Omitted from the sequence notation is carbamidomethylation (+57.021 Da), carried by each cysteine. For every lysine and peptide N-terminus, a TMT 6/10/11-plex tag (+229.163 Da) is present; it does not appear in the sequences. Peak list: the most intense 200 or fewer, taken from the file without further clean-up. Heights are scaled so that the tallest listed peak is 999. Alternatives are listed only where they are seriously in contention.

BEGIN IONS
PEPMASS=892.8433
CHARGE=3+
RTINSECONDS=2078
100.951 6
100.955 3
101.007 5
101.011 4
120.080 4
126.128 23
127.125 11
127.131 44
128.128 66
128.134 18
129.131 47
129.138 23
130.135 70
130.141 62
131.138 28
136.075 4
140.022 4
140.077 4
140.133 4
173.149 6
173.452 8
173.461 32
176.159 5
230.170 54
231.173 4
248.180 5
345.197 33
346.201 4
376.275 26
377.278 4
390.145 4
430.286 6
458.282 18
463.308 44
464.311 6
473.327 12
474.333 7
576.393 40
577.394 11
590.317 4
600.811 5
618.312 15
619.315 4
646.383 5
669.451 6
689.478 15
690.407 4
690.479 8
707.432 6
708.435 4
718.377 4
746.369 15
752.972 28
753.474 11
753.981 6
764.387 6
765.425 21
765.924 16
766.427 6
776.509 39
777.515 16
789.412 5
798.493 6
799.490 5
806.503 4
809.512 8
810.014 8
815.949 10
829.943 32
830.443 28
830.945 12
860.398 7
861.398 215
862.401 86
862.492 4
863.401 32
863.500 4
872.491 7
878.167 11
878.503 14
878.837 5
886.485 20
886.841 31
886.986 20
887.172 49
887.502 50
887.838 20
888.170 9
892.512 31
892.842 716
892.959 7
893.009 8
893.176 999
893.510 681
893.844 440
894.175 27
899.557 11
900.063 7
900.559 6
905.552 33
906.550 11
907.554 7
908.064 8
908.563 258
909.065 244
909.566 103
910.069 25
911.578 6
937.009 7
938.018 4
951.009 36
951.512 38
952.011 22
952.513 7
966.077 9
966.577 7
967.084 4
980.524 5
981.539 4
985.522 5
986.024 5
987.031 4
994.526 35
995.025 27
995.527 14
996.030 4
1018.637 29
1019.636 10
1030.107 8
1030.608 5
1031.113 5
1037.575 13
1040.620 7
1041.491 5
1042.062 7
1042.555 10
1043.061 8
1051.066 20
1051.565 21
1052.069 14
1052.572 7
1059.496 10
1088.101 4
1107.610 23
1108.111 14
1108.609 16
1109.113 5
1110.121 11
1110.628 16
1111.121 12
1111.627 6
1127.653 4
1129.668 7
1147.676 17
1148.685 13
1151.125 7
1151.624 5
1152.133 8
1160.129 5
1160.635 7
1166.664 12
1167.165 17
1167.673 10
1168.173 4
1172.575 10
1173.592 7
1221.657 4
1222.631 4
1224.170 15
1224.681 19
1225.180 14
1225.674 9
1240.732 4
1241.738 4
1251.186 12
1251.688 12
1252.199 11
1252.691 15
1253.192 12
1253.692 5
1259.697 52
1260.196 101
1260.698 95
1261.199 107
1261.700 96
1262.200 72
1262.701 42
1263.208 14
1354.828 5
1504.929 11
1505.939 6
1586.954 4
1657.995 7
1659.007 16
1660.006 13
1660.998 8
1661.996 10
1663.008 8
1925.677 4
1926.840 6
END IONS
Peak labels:
  893.176 prec 3+ isotope
  892.842 prec 3+
  893.510 prec 3+ 2nd isotope
  893.844 prec 3+ 3rd isotope
  908.563 y12 2+
  909.065 y12 2+ isotope
  861.398 b5
  909.566 y12 2+ 2nd isotope
  862.401 b5 isotope
  130.135 reporter ion
  128.128 reporter ion
  130.141 reporter ion
  230.170 tag ion
  887.502 prec-H2O 3+ 2nd isotope
  887.172 prec-H2O 3+ isotope
  129.131 reporter ion
  127.131 reporter ion
  463.308 y2
  576.393 y3
  776.509 y5
  951.512 b12 2+ isotope
  951.009 b12 2+
  994.526 b13 2+
  905.552 y6
  345.197 b1
  829.943 b10 2+
  863.401 b5 2nd isotope
  886.841 prec-H2O 3+
  1018.637 y7
  830.443 b10 2+ isotope
  131.138 reporter ion
  752.972 y9 2+
  995.025 b13 2+ isotope
  376.275 y1
  910.069 y12 2+ 3rd isotope
  129.138 reporter ion
  126.128 reporter ion
  1107.610 b15 2+
  952.011 b12 2+ 2nd isotope
  765.425 b9 2+
  1051.565 b14 2+ isotope
  887.838 prec-H2O 3+ 3rd isotope
  886.986 b11 2+ isotope
  1051.066 b14 2+
  886.485 b11 2+
  458.282 b2
  128.134 reporter ion
  1167.165 y16 2+ isotope
  1147.676 y8
  765.924 b9 2+ isotope
  777.515 y5 isotope
  1108.609 b15 2+ 2nd isotope
  1110.628 y15 2+ isotope
  618.312 b3
  746.369 b4
  689.478 y4
  995.527 b13 2+ 2nd isotope
  1108.111 b15 2+ isotope
  1052.069 b14 2+ 2nd isotope
  1148.685 y8 isotope
  1111.121 y15 2+ 2nd isotope
  1166.664 y16 2+
  830.945 b10 2+ 2nd isotope
  906.550 y6 isotope
  1504.929 y9
  127.125 reporter ion
  1110.121 y15 2+
  899.557 y12-H2O 2+
  753.474 y9 2+ isotope
  577.394 y3 isotope
  1172.575 b8
  1042.555 b14-NH3 2+
  1167.673 y16 2+ 2nd isotope
  1059.496 b7
  1019.636 y7 isotope
  966.077 y13 2+
  690.479 y4 isotope
  1152.133 b16 2+ 2nd isotope
  1030.107 y14 2+
  810.014 y10 2+ isotope
  1043.061 b14-NH3 2+ isotope
  809.512 y10 2+
  1052.572 b14 2+ 3rd isotope
  1129.668 y8-H2O
  900.063 y12-H2O 2+ isotope
  1042.062 b14-H2O 2+
  966.577 y13 2+ isotope
  952.513 b12 2+ 3rd isotope
  907.554 y6 2nd isotope
  1151.125 b16 2+
  766.427 b9 2+ 2nd isotope
  798.493 internal PTIKE
  669.451 internal PTIK
  753.981 y9 2+ 2nd isotope
  911.578 internal PTIKEL
  464.311 y2 isotope
  1111.627 y15 2+ 3rd isotope
  1505.939 y9 isotope
  430.286 a2
  900.559 y12-H2O 2+ 2nd isotope
  986.024 b13-H2O 2+ isotope
  1030.608 y14 2+ isotope
  1109.113 b15 2+ 3rd isotope
  985.522 b13-H2O 2+
  1031.113 y14 2+ 2nd isotope
  1151.624 b16 2+ isotope
  1041.491 b7-H2O
  799.490 internal PTIKE isotope
  346.201 b1 isotope
  377.278 y1 isotope
  231.173 tag ion isotope
  996.030 b13 2+ 3rd isotope
  1168.173 y16 2+ 3rd isotope
  590.317 a3
  967.084 y13 2+ 2nd isotope
  619.315 b3 isotope
  718.377 a4
Peptide: DLCQDPTIKELESIISK
Match probability: 99%
Modified residues: only the fixed ones
Share of listed intensity explained: 83%
Bond coverage: 15 of 16
Source protein: ADP-ribosyl cyclase/cyclic ADP-ribose hydrolase 1 (CD38, P28907)
Precursor neutral mass: 2675.508 Da

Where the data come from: Derived from Homo sapiens. Experimental condition: material: sperm from semen; clinical group: normal. Protease used: trypsin. MS/MS on Orbitrap Fusion, fragmentation by HCD.